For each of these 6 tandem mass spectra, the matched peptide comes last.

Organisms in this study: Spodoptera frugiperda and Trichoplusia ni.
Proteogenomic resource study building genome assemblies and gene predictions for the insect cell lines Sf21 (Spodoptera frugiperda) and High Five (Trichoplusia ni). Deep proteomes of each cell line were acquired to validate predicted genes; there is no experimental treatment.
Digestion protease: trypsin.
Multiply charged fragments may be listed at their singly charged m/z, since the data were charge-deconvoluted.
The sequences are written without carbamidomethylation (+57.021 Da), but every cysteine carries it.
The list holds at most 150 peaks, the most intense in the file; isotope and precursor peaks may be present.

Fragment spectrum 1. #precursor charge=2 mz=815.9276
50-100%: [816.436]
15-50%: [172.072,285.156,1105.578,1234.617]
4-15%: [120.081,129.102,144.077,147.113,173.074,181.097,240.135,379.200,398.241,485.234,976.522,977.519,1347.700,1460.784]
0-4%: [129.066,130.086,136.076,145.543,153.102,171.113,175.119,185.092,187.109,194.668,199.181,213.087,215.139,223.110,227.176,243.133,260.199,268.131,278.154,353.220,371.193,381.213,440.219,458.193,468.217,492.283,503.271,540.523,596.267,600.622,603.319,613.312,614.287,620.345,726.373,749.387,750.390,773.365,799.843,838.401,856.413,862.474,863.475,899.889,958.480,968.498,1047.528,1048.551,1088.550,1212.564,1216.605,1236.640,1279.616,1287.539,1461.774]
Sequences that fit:
1) (+43.01)-QILEGANLEQITMK 90%
Calculated mass: 1629.8396 Da
Assignments: y1 at 147.113, y2 at 278.154, y3 at 379.200, y4 at 492.283, y5 at 620.345, y6 at 749.387, y7 at 862.474, y8 at 976.522, b1 at 172.072, b2 at 285.156, b3 at 398.241, y1-H2O at 129.102, y1-NH3 at 130.086, y5-NH3 at 603.319, b2-NH3 at 268.131, b3-NH3 at 381.213, a1 at 144.077, int. GA at 129.066, int. IL-CO at 199.181, int. IT at 215.139, int. IL at 227.176, int. LE at 243.133, int. LEQ at 371.193, int. NLEQ at 485.234, b1 13C at 173.074

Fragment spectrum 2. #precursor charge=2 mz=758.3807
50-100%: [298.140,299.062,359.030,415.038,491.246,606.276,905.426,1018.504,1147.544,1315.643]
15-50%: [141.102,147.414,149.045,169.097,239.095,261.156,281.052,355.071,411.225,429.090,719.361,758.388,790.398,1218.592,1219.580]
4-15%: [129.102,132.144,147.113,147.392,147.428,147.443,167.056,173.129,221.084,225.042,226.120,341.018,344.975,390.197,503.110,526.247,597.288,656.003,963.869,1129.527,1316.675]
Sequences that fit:
1) LSPAEIDALN(+0.98)TENK 99%
Calculated mass: 1514.7464 Da
Assignments: y1 at 147.113, y2 at 261.156, y3 at 390.197, y4 at 491.246, y5 at 606.276, y6 at 719.361, y7 at 790.398, y8 at 905.426, y9 at 1018.504, y10 at 1147.544, y11 at 1218.592, y12 at 1315.643, y1-H2O at 129.102, y10-H2O at 1129.527, a2 at 173.129, int. PA-CO at 141.102, int. PA at 169.097, int. PAE at 298.140, int. PAEI at 411.225, int. PAEIDA at 597.288

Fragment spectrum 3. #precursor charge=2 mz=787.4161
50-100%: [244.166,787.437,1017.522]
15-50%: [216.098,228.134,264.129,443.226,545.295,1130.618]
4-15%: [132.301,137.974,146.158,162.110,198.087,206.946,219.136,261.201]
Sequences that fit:
1) INTNITNSAVSDVPK as its M+1 isotope 90%
Calculated mass: 1571.8155 Da
Taxon: Trichoplusia ni
Assignments: y2 at 244.166, y5 at 545.295, y10 at 1017.522, y11 at 1130.618, b2 at 228.134, b4 at 443.226, int. NT-H2O at 198.087, int. NT at 216.098

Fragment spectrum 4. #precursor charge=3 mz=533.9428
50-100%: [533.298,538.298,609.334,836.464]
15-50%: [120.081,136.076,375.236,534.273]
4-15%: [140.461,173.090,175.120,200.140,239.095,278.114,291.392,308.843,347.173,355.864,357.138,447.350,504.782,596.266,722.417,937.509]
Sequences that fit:
1) EAAYNITNLAYSIR as its M+1 isotope 95%
Calculated mass: 1597.8100 Da
Assignments: y1 at 175.120, y3 at 375.236, y4 at 538.298, y5 at 609.334, y6 at 722.417, y7 at 836.464, y8 at 937.509, a2 at 173.090, int. YN at 278.114, imm Y at 136.076

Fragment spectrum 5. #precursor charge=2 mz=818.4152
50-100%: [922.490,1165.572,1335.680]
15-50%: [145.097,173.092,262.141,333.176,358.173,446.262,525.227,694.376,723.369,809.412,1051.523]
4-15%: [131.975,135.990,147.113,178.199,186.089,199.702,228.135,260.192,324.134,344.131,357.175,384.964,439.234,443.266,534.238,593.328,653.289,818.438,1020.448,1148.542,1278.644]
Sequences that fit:
1) TAQGLNELN(+0.98)TFLADK 99%
Calculated mass: 1634.8152 Da
Taxon: Trichoplusia ni
Assignments: y1 at 147.113, y2 at 262.141, y3 at 333.176, y4 at 446.262, y5 at 593.328, y6 at 694.376, y7 at 809.412, y8 at 922.490, y9 at 1051.523, y10 at 1165.572, y11 at 1278.644, y12 at 1335.680, b2 at 173.092, b4 at 358.173, y10-NH3 at 1148.542, y13-H2O 2+ at 723.369, a2 at 145.097, int. LN at 228.135, int. LNE at 357.175

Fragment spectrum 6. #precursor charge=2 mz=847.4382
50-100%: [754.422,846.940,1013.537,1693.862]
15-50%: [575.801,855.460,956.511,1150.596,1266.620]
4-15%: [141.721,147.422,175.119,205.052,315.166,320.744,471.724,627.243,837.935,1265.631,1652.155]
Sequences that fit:
1) LSNIDHGTTPIGSPQR as its M+1 isotope 99%
Calculated mass: 1691.8591 Da
Taxon: Trichoplusia ni
Assignments: y1 at 175.119, y7 at 754.422, y8 at 855.460, y9 at 956.511, y10 at 1013.537, y11 at 1150.596, y11 2+ at 575.801, y12 at 1265.631, b3 at 315.166, precursor-H2O 2+ at 837.935, precursor 2+ at 846.940